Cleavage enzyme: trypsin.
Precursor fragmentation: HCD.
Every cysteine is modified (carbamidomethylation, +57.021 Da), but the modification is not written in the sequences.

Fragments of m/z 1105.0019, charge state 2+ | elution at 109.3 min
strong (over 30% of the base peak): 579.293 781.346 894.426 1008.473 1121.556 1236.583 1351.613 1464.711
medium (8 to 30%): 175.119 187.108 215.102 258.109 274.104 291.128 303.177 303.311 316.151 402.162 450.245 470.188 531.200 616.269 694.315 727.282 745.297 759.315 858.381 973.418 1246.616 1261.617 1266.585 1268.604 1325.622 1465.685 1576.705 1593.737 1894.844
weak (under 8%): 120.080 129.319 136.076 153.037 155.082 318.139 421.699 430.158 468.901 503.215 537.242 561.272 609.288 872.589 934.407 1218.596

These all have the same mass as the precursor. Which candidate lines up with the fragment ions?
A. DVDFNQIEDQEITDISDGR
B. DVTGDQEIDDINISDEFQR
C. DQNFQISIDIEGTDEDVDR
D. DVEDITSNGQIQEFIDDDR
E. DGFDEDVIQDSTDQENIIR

B, that is, DVTGDQEIDDINISDEFQR. The matched b and y ions number 2 for A, 18 for B, 2 for C, 3 for D and 1 for E.

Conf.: 0.99
Identified fragments: imm(F) (120.080); y1 (175.119); a2 (187.108); b2 (215.102); internal QE (258.109); internal TGD (274.104); y2 (303.177); b3 (316.151); internal TGDQ (402.162); internal GDQE (430.158); y3 (450.245); b5-H2O (470.188); y4 (579.293); y5 (694.315); b7-H2O (727.282); b7 (745.297); y6 (781.346); b8 (858.381); y7 (894.426); b9 (973.418); y8 (1008.473); y9 (1121.556); y10 (1236.583); y11 (1351.613); y12 (1464.711); y13-NH3 (1576.705); y13 (1593.737)